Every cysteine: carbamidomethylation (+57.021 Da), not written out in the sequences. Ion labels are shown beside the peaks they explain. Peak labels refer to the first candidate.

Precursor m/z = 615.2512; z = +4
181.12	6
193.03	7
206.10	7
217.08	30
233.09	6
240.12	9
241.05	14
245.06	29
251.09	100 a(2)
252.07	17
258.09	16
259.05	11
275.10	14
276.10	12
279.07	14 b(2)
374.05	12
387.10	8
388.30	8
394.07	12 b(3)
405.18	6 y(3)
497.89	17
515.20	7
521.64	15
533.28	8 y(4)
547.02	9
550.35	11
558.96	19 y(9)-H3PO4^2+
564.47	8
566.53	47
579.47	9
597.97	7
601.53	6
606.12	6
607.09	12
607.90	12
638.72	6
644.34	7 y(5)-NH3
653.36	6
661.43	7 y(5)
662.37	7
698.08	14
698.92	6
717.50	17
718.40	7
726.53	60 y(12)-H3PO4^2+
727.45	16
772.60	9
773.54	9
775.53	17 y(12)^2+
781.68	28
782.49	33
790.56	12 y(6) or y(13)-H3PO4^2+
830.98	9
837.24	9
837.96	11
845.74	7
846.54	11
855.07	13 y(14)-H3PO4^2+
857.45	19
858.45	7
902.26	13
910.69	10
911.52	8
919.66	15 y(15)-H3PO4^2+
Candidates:
1) DYDEEEQGYDS(+79.97)EKEKKEEK: almost certain, 99%
PTMs: phosphorylation on S11
Formula: C99H149N24O47P
Precursor mass error: +0.5 ppm
Matched intensity: 31%
From protein: Serine/arginine-rich splicing factor 11 (SRSF11, Q05519)
Precursor neutral mass: 2456.976 Da
Stretches of unproven order: D1-Y2, E4-Q7, G8-E14, E17-K19

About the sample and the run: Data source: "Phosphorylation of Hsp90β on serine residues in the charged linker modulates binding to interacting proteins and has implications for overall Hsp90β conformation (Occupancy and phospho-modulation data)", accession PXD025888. Origin (species): Homo sapiens. Measured on Orbitrap Fusion. Fragment tolerance: 0.5 m/z.